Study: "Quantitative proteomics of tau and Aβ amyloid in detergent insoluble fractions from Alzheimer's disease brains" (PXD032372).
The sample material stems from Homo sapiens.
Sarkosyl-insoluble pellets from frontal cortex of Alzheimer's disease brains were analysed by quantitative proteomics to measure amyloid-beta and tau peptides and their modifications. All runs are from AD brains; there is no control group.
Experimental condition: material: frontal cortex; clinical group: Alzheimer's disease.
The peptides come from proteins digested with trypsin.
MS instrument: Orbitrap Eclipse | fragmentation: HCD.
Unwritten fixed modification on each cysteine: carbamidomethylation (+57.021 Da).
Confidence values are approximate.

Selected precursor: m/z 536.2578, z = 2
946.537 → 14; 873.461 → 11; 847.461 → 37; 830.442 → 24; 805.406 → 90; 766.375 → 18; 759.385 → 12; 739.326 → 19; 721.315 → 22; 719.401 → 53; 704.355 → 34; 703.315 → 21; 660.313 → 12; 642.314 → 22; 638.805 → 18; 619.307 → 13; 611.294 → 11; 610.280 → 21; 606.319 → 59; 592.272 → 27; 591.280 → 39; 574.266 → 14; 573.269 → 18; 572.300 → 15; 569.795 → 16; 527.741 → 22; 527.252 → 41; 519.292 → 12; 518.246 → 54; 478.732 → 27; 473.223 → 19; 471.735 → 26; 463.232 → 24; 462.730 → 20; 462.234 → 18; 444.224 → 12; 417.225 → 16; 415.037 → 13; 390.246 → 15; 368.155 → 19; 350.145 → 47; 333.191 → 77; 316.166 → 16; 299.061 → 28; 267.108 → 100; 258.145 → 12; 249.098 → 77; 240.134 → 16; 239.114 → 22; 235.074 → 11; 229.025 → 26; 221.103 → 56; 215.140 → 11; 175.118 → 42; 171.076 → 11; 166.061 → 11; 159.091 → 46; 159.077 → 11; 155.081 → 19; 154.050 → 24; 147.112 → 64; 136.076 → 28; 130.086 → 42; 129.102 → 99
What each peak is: 147.112: y1 +K | 333.191: y2 +W | 462.234: y3 +E | 591.280: y4 +E | 704.355: y5 +I | 805.406: y6 +T | 471.735: y7(2+) +H | 267.108: b2 +EH | 368.155: b3 +T | 610.280: b5 +IE | 739.326: b6 +E | 129.102: y1-H2O | 130.086: y1-NH3 | 316.166: y2-NH3 | 444.224: y3-H2O | 573.269: y4-H2O | 462.730: y7-H2O(2+) | 249.098: b2-H2O | 350.145: b3-H2O | 463.232: b4-H2O | 592.272: b5-H2O | 721.315: b6-H2O | 239.114: a2 | 527.252: parent-H2O(2+) | 527.741: parent-NH3(2+) | 215.140: internal TI | 473.223: internal TIEE | 159.091: imm. W
Top candidate: EHTIEEWK
Certainty: 0.99
Modifications: none
Intensity explained: 57%
Cleavages seen: 7 of 7
Stretches of unproven order: none